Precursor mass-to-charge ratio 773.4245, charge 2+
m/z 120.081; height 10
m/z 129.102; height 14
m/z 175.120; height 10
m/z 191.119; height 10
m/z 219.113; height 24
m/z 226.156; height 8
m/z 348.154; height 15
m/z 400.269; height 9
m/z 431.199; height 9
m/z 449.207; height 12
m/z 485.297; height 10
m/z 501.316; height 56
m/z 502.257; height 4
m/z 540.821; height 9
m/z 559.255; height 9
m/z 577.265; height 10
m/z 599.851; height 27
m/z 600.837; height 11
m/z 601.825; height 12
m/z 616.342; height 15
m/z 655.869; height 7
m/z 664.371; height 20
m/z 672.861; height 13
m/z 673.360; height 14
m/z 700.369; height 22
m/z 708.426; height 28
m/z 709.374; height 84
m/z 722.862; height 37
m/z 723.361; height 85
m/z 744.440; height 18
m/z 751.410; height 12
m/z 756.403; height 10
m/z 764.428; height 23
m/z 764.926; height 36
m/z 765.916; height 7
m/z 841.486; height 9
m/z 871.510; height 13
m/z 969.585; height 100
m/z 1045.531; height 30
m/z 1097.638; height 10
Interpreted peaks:
* 969.585 = y8
* 501.316 = y4
* 764.926 = p-H2O^2 isotope
* 1045.531 = b9
* 599.851 = y10^2
* 219.113 = b2
* 764.428 = p-H2O^2
* 700.369 = b12^2
* 664.371 = y11^2
* 744.440 = y6
* 348.154 = b3
* 616.342 = y5
* 129.102 = y1-H2O
* 449.207 = b4
* 120.081 = imm(F)
* 1097.638 = y9
* 485.297 = y8^2
* 191.119 = a2
* 577.265 = b5
* 431.199 = b4-H2O
* 559.255 = b5-H2O
* 400.269 = y3
* 540.821 = y9-NH3^2
* 226.156 = internal-PK
Assignment: FAETQPKKDTPRK
Conf.: 99%
Cleavages seen: 9 of 12
Taxon: Homo sapiens

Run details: This one is from Homo sapiens. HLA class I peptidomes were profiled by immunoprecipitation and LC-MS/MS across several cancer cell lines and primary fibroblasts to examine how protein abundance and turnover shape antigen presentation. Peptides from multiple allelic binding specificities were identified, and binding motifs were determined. Sample details: strain: HCC1937; material: cells; extract: HLA class I bound peptides (immunoprecipitation); method: Q Exactive. Acquired with HCD fragmentation.